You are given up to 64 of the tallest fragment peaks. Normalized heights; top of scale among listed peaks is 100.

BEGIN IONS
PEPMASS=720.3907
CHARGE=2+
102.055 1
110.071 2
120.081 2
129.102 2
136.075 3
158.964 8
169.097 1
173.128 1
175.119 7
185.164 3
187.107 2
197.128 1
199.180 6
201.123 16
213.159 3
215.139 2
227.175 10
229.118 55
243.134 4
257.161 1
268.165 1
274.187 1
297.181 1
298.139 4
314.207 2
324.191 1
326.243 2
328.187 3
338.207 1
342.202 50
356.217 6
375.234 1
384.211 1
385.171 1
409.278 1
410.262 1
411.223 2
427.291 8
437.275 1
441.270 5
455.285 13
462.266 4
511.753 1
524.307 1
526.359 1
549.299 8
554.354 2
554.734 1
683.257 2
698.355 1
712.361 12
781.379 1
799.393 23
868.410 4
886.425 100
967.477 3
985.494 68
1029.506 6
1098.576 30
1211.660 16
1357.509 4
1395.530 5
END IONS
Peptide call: VELLVSSYSSTVR, confident
Modifications: none; Precursor error: +0.1 ppm; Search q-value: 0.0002; From protein: DUF5666 domain-containing protein (NVIE_001530, A0A060HL68); Organism: Nitrososphaera viennensis; Order not shown by the fragments: V1-E2
Ions assigned:
E immonium	102.055
Y immonium	136.075
internal VS-H2O	169.097
y(1)+	175.119
internal LV-CO	185.164
internal VS	187.107
internal LL-CO	199.180
a(2)+	201.123
internal LV	213.159
internal EL-CO	215.139
internal LL	227.175
b(2)+	229.118
internal EL	243.134
y(2)-NH3+	257.161
y(2)+	274.187
a(3)+	314.207
b(3)-H2O+	324.191
internal LLV	326.243
internal ELL-H2O	338.207
b(3)+	342.202
internal ELL	356.217
y(3)+	375.234
a(4)+	427.291
b(4)-H2O+	437.275
b(4)+	455.285
y(4)+	462.266
a(5)+	526.359
y(5)+	549.299
b(5)+	554.354
y(6)+	712.361
y(7)-H2O+	781.379
y(7)+	799.393
y(8)-H2O+	868.410
y(8)+	886.425
y(9)-H2O+	967.477
y(9)+	985.494
y(10)+	1098.576
y(11)+	1211.660

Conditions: The sample originates from Nitrososphaera viennensis EN76. Sample conditions: strain: EN76; material: membrane fraction; medium: freshwater medium with ammonium chloride and pyruvate; setting: continuous bioreactor culture; extract: n-dodecyl-beta-D-maltoside solubilised membrane proteins, gel bands. For digestion, trypsin was used. Acquisition was done on Q Exactive HF. These are deconvoluted peaks, so an ion of higher charge, the precursor included, can appear at its 1+ m/z.